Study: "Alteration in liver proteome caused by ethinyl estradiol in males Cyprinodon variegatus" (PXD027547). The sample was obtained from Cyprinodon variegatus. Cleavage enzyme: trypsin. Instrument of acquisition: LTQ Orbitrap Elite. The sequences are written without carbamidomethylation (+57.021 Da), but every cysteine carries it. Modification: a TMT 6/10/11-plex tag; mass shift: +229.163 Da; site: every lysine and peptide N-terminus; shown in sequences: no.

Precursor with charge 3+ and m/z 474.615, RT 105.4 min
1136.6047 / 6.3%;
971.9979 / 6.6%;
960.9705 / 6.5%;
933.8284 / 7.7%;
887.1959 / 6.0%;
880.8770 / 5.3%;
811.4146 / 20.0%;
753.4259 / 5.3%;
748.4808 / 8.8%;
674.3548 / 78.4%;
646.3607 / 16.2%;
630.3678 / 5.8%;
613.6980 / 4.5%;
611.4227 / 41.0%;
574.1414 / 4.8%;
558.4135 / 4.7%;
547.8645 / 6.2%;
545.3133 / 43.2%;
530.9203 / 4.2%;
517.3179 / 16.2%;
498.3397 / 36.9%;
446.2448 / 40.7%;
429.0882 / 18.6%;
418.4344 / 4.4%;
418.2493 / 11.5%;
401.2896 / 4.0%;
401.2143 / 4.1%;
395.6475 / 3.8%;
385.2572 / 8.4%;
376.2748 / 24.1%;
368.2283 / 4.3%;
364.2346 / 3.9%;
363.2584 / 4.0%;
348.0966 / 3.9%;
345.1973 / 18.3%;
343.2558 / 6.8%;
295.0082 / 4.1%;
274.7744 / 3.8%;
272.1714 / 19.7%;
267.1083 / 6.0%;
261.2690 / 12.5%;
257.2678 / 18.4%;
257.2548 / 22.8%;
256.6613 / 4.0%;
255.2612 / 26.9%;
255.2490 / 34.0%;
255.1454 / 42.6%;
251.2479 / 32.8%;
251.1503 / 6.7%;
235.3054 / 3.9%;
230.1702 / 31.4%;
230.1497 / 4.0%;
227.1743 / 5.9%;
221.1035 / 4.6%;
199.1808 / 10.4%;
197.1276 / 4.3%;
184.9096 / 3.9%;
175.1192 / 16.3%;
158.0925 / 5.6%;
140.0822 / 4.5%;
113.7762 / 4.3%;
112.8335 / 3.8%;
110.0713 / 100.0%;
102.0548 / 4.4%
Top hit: DTVEHLLLPR
Assignment confidence: 99%
Modifications: only the fixed ones; Formula: C61[13C]4H109N16[15N]O18; Theoretical neutral mass: 1420.8241 Da; Explained intensity: 64%; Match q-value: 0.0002; From protein: Uncharacterized protein (A0A3Q2D9U9); Position in protein: 205-214; Organism: Cyprinodon variegatus; Stretches of unproven order: none
Ions assigned: Imm-E at 102.0548, Imm-H at 110.0713, y1-NH3 at 158.0925, y1 at 175.1192, int. LL-CO at 199.1808, int. LL at 227.1743, intact tag at 230.1702, int. HL at 251.1503, y2-NH3 at 255.1454, int. EH at 267.1083, y2 at 272.1714, b1 at 345.1973, int. HLL at 364.2346, y3-NH3 at 368.2283, y3 at 385.2572, a2 at 418.2493, b2 at 446.2448, y4 at 498.3397, a3 at 517.3179, b3 at 545.3133, y5 at 611.4227, a4 at 646.3607, b4 at 674.3548, y6 at 748.4808, b5 at 811.4146